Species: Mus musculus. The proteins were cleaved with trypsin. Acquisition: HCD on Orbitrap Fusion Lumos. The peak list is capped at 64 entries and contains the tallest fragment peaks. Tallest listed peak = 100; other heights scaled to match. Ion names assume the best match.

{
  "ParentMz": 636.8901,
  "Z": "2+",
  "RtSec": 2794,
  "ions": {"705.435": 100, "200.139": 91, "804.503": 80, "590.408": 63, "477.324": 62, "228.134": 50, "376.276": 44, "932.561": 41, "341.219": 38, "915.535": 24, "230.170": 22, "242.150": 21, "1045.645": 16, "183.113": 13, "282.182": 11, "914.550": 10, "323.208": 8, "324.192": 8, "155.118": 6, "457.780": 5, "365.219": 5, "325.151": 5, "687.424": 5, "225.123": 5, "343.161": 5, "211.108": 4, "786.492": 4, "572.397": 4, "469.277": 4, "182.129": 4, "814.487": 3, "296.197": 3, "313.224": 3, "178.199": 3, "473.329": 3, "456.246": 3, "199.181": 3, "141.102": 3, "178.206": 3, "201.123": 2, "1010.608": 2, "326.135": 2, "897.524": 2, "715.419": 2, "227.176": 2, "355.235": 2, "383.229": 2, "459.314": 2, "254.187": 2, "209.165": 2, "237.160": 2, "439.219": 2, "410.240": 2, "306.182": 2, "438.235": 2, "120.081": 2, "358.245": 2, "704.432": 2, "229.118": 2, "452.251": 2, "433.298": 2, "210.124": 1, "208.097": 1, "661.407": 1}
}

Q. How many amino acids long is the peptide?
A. 9 amino acid residues.

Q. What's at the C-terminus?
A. Lysine, symbol K.

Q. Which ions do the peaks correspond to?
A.
199.181,LL-CO internal
200.139,a2
201.123,DL-CO internal
210.124,b2-H2O
211.108,b2-NH3
227.176,LL internal
228.134,b2
229.118,DL internal
230.170,intact tag
242.150,LQ internal
313.224,a3
323.208,b3-H2O
324.192,b3-NH3
341.219,b3
343.161,QVD internal
355.235,LLQ internal
376.276,y1
452.251,b4-NH3
456.246,LQVD internal
457.780,y6-H2O++
459.314,y2-H2O
469.277,b4
477.324,y2
572.397,y3-H2O
590.408,y3
687.424,y4-H2O
705.435,y4
786.492,y5-H2O
804.503,y5
914.550,y6-H2O
915.535,y6-NH3
932.561,y6
1045.645,y7

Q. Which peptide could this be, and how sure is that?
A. NLLQVDLTK[+229.1629], 99%

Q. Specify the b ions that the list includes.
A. b2, b3 and b4.

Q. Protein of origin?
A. cAMP-dependent protein kinase catalytic subunit alpha (Prkaca, P05132), residues 272 to 280; it is shared, with other genes numbering 1.